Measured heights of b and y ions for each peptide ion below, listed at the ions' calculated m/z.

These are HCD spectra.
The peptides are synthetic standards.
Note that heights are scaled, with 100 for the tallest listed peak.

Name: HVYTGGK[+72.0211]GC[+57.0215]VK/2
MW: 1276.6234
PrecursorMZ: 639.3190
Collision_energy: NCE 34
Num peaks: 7
147.113 23 y1
237.135 100 b2
246.181 7 y2
400.198 11 b3
408.206 9 b7^2
463.233 11 y4
815.405 11 b7

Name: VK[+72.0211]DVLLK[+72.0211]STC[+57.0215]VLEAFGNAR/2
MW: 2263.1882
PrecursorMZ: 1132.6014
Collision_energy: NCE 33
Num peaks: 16
175.119 11 y1
246.156 5 y2
300.192 33 b2
360.199 3 y3
415.219 100 b3
417.220 24 y4
514.287 27 b4
564.289 19 y5
627.371 19 b5
635.326 33 y6
740.455 12 b6
764.369 22 y7
877.453 24 y8
940.571 4 b7
976.521 15 y9
1027.603 2 b8

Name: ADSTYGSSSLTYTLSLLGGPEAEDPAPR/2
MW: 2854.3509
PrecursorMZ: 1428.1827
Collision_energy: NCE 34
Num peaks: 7
175.119 8 y1
272.172 6 y2
440.262 100 y4
1038.485 7 y10
1095.506 18 y11
1208.591 13 y12
1622.838 7 y16

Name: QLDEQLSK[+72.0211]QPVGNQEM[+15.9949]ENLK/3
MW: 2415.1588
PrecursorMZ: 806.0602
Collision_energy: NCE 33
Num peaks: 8
147.113 55 y1
242.150 96 b2
260.197 32 y2
357.177 24 b3
486.219 13 b4
1021.462 16 y8
1144.557 100 y19^2
1239.622 20 b10

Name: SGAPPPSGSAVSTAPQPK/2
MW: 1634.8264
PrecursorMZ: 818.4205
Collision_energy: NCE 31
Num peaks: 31
145.061 3 b2
147.113 2 y1
216.098 5 b3
244.166 22 y2
313.151 9 b4
372.224 2 y3
410.203 3 b5
469.277 15 y4
507.256 2 b6
540.314 3 y5
565.296 1 y12^2
594.288 1 b7
613.822 9 y13^2
641.362 1 y6
651.310 1 b8
662.349 61 y14^2
710.875 100 y15^2
728.394 8 y7
738.342 1 b9
746.394 1 y16^2
809.379 1 b10
827.462 3 y8
898.499 1 y9
908.447 1 b11
985.531 2 y10
1042.553 5 y11
1096.527 1 b13
1129.585 4 y12
1226.638 20 y13
1323.690 23 y14
1420.743 2 y15

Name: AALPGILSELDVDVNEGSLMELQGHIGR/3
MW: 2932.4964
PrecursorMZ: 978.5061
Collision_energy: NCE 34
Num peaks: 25
143.081 21 b2
175.119 43 y1
232.140 61 y2
256.166 22 b3
345.224 27 y3
390.727 9 y7^2
410.240 31 b5
482.283 16 y4
523.324 19 b6
539.305 57 y5
667.363 34 y6
780.448 53 y7
909.490 52 y8
984.976 9 y18^2
1040.531 75 y9
1041.518 36 y19^2
1149.555 20 y21^2
1153.615 34 y10
1206.097 11 y22^2
1240.647 27 y11
1297.668 100 y12
1426.711 24 y13
1540.754 58 y14
1639.822 13 y15
1754.849 19 y16

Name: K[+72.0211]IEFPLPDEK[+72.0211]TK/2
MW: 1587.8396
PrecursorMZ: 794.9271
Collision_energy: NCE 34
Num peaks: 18
147.113 8 y1
248.160 4 y2
314.207 44 b2
395.203 2 y6^2
443.250 48 b3
448.277 12 y3
500.271 3 y8^2
573.806 3 y9^2
577.319 17 y4
590.318 6 b4
687.371 1 b5
692.346 3 y5
789.399 90 y6
902.483 9 y7
999.536 100 y8
1146.604 32 y9
1275.647 28 y10
1388.731 4 y11

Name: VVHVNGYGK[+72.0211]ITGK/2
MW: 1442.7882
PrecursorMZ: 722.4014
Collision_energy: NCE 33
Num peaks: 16
147.113 24 y1
204.134 25 y2
305.182 39 y3
336.203 100 b3
418.266 14 y4
435.271 16 b4
549.314 6 b5
623.333 70 y11^2
672.867 10 y12^2
675.404 11 y6
895.488 22 y8
1009.531 71 y9
1026.537 11 b9
1108.600 47 y10
1139.621 6 b10
1245.659 10 y11

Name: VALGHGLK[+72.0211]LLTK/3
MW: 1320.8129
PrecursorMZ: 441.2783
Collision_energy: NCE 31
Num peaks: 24
147.113 41 y1
171.113 61 b2
239.642 1 b5^2
248.160 33 y2
284.197 1 b3
337.726 1 y5^2
361.245 15 y3
424.753 3 b8^2
474.329 6 y4
478.277 5 b5
491.308 92 y8^2
519.819 38 y9^2
535.299 2 b6
576.361 63 y10^2
611.880 100 y11^2
648.383 1 b7
674.445 11 y5
787.529 11 y6
844.550 57 y7
848.499 1 b8
961.583 1 b9
981.609 3 y8
1038.631 11 y9
1151.715 1 y10

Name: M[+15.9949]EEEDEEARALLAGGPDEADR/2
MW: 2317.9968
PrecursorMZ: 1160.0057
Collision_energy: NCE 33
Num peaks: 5
175.119 100 y1
277.085 87 b2
406.128 89 b3
535.170 33 b4
1669.814 43 y16

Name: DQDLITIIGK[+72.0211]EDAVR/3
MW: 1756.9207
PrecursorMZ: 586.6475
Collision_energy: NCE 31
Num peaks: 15
175.119 8 y1
244.093 10 b2
345.224 5 y3
395.209 2 y6^2
423.719 1 y7^2
460.251 5 y4
472.204 9 b4
585.288 1 b5
587.327 100 y10^2
589.294 4 y5
686.336 12 b6
789.410 2 y6
846.432 27 y7
959.516 4 y8
1173.647 2 y10

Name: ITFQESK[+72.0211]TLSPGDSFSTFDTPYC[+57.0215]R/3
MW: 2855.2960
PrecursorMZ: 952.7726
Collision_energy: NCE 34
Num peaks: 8
175.119 100 y1
215.139 27 b2
490.266 12 b4
573.748 10 y9^2
619.309 23 b5
906.457 15 b7
1007.504 20 b8
1207.620 12 b10